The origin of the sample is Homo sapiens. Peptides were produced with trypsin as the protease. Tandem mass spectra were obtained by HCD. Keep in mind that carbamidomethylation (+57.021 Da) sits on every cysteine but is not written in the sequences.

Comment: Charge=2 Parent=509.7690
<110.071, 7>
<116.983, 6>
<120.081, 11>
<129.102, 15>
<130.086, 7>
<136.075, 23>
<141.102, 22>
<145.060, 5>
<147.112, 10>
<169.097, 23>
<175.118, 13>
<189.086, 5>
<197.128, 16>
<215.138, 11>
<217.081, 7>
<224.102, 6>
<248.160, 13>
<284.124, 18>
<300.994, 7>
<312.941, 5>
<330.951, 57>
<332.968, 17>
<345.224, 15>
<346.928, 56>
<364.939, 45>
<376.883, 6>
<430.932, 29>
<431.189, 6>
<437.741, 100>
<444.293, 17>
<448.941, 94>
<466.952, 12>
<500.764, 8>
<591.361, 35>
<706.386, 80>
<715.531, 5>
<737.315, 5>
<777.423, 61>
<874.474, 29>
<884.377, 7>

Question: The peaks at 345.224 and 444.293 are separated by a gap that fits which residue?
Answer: The difference is 99.069, which corresponds to valine (V), residue mass 99.068.

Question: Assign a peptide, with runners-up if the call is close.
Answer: GSPADFVGLR (0.99)

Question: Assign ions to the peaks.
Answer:
  120.081 imm(F)
  141.102 PA-CO internal
  145.060 b2
  169.097 PA internal
  175.118 y1
  224.102 b3-H2O
  284.124 PAD internal
  345.224 y3
  431.189 PADF internal
  437.741 y8^2
  444.293 y4
  500.764 prec-H2O^2
  591.361 y5
  706.386 y6
  777.423 y7
  874.474 y8